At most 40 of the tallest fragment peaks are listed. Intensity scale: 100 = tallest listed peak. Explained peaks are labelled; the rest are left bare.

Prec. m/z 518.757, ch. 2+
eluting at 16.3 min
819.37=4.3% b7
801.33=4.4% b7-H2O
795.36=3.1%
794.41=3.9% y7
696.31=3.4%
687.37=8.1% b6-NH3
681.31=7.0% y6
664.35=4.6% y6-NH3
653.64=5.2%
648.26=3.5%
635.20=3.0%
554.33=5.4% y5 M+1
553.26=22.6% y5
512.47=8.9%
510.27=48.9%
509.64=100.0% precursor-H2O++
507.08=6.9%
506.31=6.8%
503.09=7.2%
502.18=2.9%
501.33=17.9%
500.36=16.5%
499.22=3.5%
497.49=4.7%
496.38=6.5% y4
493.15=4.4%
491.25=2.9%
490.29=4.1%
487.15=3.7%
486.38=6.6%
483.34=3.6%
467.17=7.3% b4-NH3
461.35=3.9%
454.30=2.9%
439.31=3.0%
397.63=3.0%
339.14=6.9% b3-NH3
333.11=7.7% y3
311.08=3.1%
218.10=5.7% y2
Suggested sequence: QNLQGYDAK
Match probability: 0.99
PTMs: none
Measured neutral mass: 1035.499 Da
Specificity: one end was not made by the enzyme
Residues the ladder does not order: Q1-N2, A8-K9

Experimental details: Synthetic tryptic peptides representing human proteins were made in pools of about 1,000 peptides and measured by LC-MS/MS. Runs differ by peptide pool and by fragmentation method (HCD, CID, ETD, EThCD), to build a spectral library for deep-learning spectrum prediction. Sample details: run type: standard; material: synthetic tryptic peptide pool. Instrument: Orbitrap Fusion ETD (fragmentation by CID). Fragment tolerance: 0.5 m/z. Source: synthetic peptides.